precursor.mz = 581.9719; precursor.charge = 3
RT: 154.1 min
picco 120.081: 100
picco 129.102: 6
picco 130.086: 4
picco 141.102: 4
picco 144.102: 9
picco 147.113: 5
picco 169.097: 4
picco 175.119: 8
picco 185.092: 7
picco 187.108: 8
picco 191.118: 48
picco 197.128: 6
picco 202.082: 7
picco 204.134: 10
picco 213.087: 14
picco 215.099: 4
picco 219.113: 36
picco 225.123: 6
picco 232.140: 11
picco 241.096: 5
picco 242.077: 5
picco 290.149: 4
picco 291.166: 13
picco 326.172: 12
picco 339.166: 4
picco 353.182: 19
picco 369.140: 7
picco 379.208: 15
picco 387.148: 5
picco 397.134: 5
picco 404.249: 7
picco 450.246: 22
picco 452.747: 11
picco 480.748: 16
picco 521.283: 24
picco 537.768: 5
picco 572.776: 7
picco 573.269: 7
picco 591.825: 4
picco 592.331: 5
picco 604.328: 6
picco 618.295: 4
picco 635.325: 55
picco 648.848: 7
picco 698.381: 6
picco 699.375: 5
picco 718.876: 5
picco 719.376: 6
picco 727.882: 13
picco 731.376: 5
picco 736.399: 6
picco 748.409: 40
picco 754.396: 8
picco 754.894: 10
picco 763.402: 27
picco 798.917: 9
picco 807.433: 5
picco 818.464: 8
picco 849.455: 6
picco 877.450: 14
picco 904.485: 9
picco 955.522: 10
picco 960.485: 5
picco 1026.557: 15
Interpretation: FAAGTNGIAHTLADLSGK
Estimated confidence: 0.99
Modifications: none; Chemical formula: C76H122N22O25; Calculated monoisotopic mass: 1742.8951 Da; Mass error: -0.7 ppm; Matched intensity: 45%; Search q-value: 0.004
Annotation:
120.08,imm. F
129.10,y1-H2O
130.09,y1-NH3
147.11,y1
187.11,y2-NH3
191.12,a2
204.13,y2
219.11,b2
290.15,b3
291.17,y3
379.21,internal-GIAH
404.25,y4
591.83,y12 2+
592.33,y12 2+ 13C
648.85,y13 2+
699.38,y14 2+
719.38,y15-NH3 2+
727.88,y15 2+
754.40,y16-H2O 2+
754.89,y16-NH3 2+
763.40,y16 2+
798.92,y17 2+

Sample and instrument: Peptides were generated by digestion with trypsin. MS/MS on Q Exactive, fragmentation by HCD.